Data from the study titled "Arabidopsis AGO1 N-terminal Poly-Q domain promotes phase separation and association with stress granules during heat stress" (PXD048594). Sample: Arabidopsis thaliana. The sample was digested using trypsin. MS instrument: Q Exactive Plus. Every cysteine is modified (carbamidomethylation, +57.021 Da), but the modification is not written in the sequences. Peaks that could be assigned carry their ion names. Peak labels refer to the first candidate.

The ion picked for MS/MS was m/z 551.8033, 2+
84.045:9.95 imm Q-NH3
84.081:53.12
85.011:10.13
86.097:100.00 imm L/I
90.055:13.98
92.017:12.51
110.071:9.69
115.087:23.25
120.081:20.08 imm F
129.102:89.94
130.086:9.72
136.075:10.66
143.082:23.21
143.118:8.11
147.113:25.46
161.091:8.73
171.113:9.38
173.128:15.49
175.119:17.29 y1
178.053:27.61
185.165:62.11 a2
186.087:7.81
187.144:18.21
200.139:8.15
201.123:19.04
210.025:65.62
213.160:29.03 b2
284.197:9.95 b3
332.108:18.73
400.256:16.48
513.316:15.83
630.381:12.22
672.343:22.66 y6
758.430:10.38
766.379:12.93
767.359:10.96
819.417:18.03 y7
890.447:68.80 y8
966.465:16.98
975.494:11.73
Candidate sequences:
#1 VIAFSQQGPR, highly likely, 85%
Formula: C49H79N15O14
Mass error: -0.9 ppm
Explained intensity: 38%
Bonds covered: 4 of 9
Stretches of unproven order: V1-I2, S5-P9